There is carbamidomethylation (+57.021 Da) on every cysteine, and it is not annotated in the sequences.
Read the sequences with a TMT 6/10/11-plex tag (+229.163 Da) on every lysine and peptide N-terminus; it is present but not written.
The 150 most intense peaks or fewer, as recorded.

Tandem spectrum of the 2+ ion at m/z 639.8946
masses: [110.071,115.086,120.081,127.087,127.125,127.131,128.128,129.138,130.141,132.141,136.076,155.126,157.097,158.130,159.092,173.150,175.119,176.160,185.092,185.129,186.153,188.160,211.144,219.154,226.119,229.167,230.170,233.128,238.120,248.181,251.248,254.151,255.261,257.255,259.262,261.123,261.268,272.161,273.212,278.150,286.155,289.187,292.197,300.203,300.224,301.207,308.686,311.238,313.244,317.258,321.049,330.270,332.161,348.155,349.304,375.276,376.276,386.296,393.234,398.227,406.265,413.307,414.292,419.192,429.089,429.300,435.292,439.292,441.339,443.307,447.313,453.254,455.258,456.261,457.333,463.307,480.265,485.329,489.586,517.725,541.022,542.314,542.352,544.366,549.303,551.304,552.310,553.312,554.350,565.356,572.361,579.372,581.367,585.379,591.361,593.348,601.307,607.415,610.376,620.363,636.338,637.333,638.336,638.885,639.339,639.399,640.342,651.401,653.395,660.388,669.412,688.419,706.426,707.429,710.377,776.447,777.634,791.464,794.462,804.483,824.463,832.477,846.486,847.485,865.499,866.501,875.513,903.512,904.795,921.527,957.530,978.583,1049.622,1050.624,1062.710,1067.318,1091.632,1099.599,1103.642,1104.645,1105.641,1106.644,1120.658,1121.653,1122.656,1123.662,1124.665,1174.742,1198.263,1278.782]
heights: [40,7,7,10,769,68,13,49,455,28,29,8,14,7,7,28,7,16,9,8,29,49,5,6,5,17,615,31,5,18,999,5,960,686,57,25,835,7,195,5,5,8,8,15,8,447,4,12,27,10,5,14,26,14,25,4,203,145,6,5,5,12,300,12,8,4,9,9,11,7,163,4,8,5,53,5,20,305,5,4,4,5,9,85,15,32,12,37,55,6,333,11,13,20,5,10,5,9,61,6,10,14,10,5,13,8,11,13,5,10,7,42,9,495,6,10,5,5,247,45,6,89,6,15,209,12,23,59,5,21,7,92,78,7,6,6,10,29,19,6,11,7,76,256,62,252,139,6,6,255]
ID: AIASPYAK, 0.99
PTMs: only the fixed ones | Monoisotopic mass: 1277.7749 Da | Precursor error: -0.2 ppm | Explained intensity: 52% | Backbone bonds with an ion: 7 of 7 | Organism: Mytilus galloprovincialis
Fragment assignments: y1 at 376.276, y2 at 447.313, y3 at 610.376, y4 at 707.429, y5 at 794.462, y6 at 865.499, y7 at 978.583, b1 at 301.207, b2 at 414.292, b3 at 485.329, b4 at 572.361, b5 at 669.412, b6 at 832.477, b7 at 903.512, y2-18 at 429.300, y3-17 at 593.348, y5-18 at 776.447, y6-18 at 847.485, b4-18 at 554.350, b5-18 at 651.401, a1 at 273.212, a2 at 386.296, a3 at 457.333, a4 at 544.366, a6 at 804.483, a7 at 875.513, precursor at 1278.782, int(IAS-18) at 254.151, int(IAS) at 272.161, int(PYA) at 332.161, int(SPY) at 348.155, int(ASPY) at 419.192, imm(Y) at 136.076, intact tag at 230.170, reporter at 127.125, reporter at 127.131, reporter at 128.128, reporter at 129.138, reporter at 130.141, y6 iso1 at 866.501

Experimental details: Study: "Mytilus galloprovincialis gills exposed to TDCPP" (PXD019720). Material from Mytilus galloprovincialis was analysed. Experimental condition: run type: fraction series; material: gills; mixed conditions: control, solvent control (acetone) and TDCPP 10 µg/L at 7 and 28 days; extract: high pH reversed-phase peptide fraction; fraction: fraction 6. The peptides result from digestion with trypsin. Source instrument: LTQ Orbitrap Elite.